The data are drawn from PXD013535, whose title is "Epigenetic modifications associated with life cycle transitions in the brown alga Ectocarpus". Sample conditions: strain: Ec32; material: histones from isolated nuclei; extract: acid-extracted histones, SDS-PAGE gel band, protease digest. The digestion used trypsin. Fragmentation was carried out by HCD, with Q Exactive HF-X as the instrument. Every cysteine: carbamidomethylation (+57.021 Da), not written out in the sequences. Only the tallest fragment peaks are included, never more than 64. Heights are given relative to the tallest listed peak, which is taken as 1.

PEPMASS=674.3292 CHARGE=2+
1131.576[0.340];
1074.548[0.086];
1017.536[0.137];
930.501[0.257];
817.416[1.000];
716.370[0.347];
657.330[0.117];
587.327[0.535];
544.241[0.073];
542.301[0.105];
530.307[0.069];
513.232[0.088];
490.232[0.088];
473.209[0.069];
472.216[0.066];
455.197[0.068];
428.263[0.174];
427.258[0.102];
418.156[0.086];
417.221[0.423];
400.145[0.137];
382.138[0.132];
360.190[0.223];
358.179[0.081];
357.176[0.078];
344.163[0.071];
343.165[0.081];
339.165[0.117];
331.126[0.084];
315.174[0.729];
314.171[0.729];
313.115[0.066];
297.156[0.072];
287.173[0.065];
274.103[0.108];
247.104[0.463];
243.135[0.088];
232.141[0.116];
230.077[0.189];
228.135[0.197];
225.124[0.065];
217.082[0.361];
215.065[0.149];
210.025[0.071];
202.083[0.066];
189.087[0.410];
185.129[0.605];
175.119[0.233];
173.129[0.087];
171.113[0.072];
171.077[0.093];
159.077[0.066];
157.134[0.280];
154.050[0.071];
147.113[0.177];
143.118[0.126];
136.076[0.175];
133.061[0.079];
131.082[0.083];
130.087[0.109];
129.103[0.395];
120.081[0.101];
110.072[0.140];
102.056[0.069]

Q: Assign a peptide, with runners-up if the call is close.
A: SEGGSITEGIGQGR, probability 99%

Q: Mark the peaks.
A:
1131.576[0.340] [y_12];
1074.548[0.086] [y_11];
1017.536[0.137] [y_10];
930.501[0.257] [y_9];
817.416[1.000] [y_8];
716.370[0.347] [y_7];
657.330[0.117] [?];
587.327[0.535] [y_6];
544.241[0.073] [?];
542.301[0.105] [?];
530.307[0.069] [y_5];
513.232[0.088] [b_6-H2O];
490.232[0.088] [?];
473.209[0.069] [?];
472.216[0.066] [?];
455.197[0.068] [?];
428.263[0.174] [?];
427.258[0.102] [?];
418.156[0.086] [b_5];
417.221[0.423] [y_4];
400.145[0.137] [b_5-H2O];
382.138[0.132] [?];
360.190[0.223] [?];
358.179[0.081] [?];
357.176[0.078] [int EGIG];
344.163[0.071] [?];
343.165[0.081] [?];
339.165[0.117] [?];
331.126[0.084] [b_4];
315.174[0.729] [?];
314.171[0.729] [?];
313.115[0.066] [b_4-H2O];
297.156[0.072] [?];
287.173[0.065] [?];
274.103[0.108] [b_3];
247.104[0.463] [?];
243.135[0.088] [?];
232.141[0.116] [y_2];
230.077[0.189] [?];
228.135[0.197] [int GIG];
225.124[0.065] [?];
217.082[0.361] [b_2];
215.065[0.149] [?];
210.025[0.071] [?];
202.083[0.066] [int GGS];
189.087[0.410] [a_2];
185.129[0.605] [?];
175.119[0.233] [y_1];
173.129[0.087] [?];
171.113[0.072] [int GI];
171.077[0.093] [?];
159.077[0.066] [?];
157.134[0.280] [?];
154.050[0.071] [?];
147.113[0.177] [?];
143.118[0.126] [int GI-CO];
136.076[0.175] [?];
133.061[0.079] [?];
131.082[0.083] [?];
130.087[0.109] [?];
129.103[0.395] [?];
120.081[0.101] [?];
110.072[0.140] [?];
102.056[0.069] [immonium E]

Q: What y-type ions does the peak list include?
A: y1, y2, y4, y5, y6, y7, y8, y9, y10, y11 and y12.

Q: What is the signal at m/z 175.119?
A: For m/z 175.119, the assignment is y_1: the last residue (R), charge 1+.